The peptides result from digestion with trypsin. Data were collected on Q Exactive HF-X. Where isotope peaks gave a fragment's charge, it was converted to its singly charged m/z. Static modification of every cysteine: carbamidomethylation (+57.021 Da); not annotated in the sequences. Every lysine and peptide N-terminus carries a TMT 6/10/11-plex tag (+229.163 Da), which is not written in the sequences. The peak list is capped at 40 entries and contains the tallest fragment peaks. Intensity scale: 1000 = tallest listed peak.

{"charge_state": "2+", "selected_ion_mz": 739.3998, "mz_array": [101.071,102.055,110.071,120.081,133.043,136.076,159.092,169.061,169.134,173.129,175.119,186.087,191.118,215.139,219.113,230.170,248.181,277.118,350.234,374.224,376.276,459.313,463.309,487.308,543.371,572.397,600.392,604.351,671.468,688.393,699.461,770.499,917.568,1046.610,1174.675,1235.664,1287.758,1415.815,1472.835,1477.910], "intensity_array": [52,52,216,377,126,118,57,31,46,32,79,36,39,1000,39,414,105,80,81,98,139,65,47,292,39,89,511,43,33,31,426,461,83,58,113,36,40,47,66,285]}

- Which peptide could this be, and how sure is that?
  GSLIVAFEGCPV
ID confidence: 99%

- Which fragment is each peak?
  215.139 is y2, 374.224 is b2, 487.308 is b3, 600.392 is b4, 699.461 is b5, 770.499 is b6, 917.568 is b7, 1046.610 is b8, 459.313 is a3, 572.397 is a4, 671.468 is a5, 191.118 is internal-AF-CO, 219.113 is internal-AF, 277.118 is internal-FE, 102.055 is imm(E), 120.081 is imm(F), 133.043 is imm(C(cam)), 230.170 is intact tag

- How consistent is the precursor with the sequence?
  We calculate m/z 739.3997, so the error is +0.1 ppm.

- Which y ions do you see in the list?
  y2.

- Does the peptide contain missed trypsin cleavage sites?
  None were missed.